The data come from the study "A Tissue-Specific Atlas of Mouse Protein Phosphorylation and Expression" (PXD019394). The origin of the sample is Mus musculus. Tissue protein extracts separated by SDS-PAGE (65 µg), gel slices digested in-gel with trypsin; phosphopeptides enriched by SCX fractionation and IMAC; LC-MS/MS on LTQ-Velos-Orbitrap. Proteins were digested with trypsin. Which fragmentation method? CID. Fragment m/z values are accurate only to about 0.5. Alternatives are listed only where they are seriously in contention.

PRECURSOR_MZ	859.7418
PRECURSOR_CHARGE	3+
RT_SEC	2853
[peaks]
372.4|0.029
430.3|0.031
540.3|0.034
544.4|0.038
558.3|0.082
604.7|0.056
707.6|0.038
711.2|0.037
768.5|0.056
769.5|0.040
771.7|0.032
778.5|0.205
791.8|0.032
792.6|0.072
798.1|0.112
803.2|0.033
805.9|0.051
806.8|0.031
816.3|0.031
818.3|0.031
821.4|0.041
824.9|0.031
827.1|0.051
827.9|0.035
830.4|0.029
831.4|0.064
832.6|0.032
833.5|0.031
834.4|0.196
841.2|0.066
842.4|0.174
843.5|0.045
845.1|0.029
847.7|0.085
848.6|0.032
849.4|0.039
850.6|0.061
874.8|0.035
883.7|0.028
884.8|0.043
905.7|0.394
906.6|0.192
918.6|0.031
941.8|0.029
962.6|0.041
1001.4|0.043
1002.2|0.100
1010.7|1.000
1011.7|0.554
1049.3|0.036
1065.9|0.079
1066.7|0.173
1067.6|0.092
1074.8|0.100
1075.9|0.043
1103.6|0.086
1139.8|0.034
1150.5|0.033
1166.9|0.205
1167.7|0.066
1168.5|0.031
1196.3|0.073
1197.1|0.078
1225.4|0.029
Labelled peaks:
372.4,y3+ +KPK
544.4,y5+ +GD
918.6,y9+
905.7,y16++
1010.7,y18++ +PI
1074.8,y19++ +Q
1196.3,y22++ +GGE
798.1,y22+++
430.3,b5+
558.3,b6+ +Q
768.5,b8+ +PI
830.4,b15++
1103.6,b21++
540.3,b6-H2O+
Potential peptides:
1. VSGGEQPIPLWNEHDGTTDGDKPK (0.90)
PTMs: none
Elemental formula: C111H169N31O40
Monoisotopic mass: 2576.2143 Da
Mass error: -4.2 ppm
Matched intensity: 36%
Bonds covered: 7 of 23
Protein: Bridge-like lipid transfer protein family member 1 (Bltp1, A2AAE1)
Position in protein: 3128-3151
Species: Mus musculus
Residues the ladder does not order: V1-S2, G3-E5, P7-I8, P9-D15, G16-D19, G20-D21, K22-K24